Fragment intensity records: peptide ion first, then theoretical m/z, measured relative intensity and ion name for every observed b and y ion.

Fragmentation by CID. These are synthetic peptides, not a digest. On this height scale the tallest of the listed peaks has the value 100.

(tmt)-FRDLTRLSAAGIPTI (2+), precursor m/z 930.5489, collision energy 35
330.202|13% = y3
377.239|7% = b1
443.286|4% = y4
500.308|2% = y5
533.340|18% = b2
550.327|9% = y11++
566.345|2% = b7++
571.345|5% = y6
609.861|5% = b8++
642.382|2% = y7
645.380|11% = b9++
648.367|63% = b3
664.383|4% = y13++
680.899|11% = b10++
709.409|90% = b11++
729.414|29% = y8
742.433|32% = y14++
761.451|4% = b4
765.951|72% = b12++
814.478|35% = b13++
862.498|4% = b5
865.002|85% = b14++
998.599|7% = y10
1018.600|7% = b6
1099.647|17% = y11
1131.684|2% = b7
1212.731|100% = y12
1218.716|2% = b8
1327.758|32% = y13
1360.790|2% = b10
1417.811|2% = b11
1530.895|4% = b12

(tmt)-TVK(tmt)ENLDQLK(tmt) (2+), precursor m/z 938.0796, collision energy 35
331.218|3% = b1
376.276|22% = y1
430.286|3% = b2
489.360|9% = y2
544.811|4% = y7++
572.361|1% = b6++
617.418|66% = y3
629.874|18% = b7++
693.903|14% = b8++
723.440|5% = y8++
732.445|10% = y4
750.445|6% = b9++
772.974|10% = y9++
787.544|13% = b3
845.529|5% = y5
916.587|32% = b4
959.572|15% = y6
1030.630|8% = b5
1088.615|10% = y7
1143.714|8% = b6
1258.741|100% = b7
1386.799|11% = b8
1445.873|7% = y8
1499.883|14% = b9
1544.941|4% = y9

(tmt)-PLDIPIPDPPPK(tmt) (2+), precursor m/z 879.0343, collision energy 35
376.276|4% = y1
440.307|1% = b2
473.328|12% = y2
555.334|20% = b3
570.381|7% = y3
667.434|100% = y4
668.418|44% = b4
765.471|3% = b5
1089.651|8% = y8
1090.635|88% = b8
1202.735|3% = y9

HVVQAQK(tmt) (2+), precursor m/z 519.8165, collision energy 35
237.135|42% = b2
336.203|11% = b3
352.219|2% = y4++
376.276|15% = y1
401.753|1% = y5++
451.287|3% = y6++
464.262|11% = b4
504.334|20% = y2
535.299|10% = b5
575.371|26% = y3
663.357|7% = b6
703.430|32% = y4
802.498|100% = y5
901.567|4% = y6

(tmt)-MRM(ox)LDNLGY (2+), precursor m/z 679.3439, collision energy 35
446.733|100% = b5++
503.754|40% = b6++
560.296|60% = b7++
588.807|60% = b8++

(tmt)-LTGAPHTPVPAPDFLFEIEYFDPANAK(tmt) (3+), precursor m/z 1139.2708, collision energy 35
376.276|6% = y1
444.302|1% = b2
447.313|3% = y2
454.264|1% = b7++
501.323|2% = b3
552.324|3% = b9++
561.356|4% = y3
572.361|9% = b4
632.393|3% = y4
636.369|5% = b11++
729.446|73% = y5
742.409|6% = b13++
806.472|8% = b6
815.943|6% = b14++
844.473|25% = y6
872.485|17% = b15++
907.520|11% = b7
946.019|14% = b16++
991.541|27% = y7
1004.573|2% = b8
1010.541|30% = b17++
1067.083|43% = b18++
1073.041|3% = y16++
1103.641|26% = b9
1108.559|2% = y17++
1154.604|16% = y8
1157.086|6% = y18++
1200.694|2% = b10
1213.136|42% = b20++
1255.146|8% = y20++
1271.731|7% = b11
1283.647|21% = y9
1286.670|34% = b21++
1305.670|4% = y21++
1344.183|100% = b22++
1392.710|3% = b23++
1396.731|9% = y10
1422.726|5% = y23++
1428.228|5% = b24++
1483.811|3% = b13
1485.250|7% = b25++
1520.768|13% = b26++
1525.774|6% = y11
1537.279|2% = y26++
1630.879|3% = b14
1672.842|4% = y12
1743.963|2% = b15
1891.031|1% = b16
1932.995|3% = y14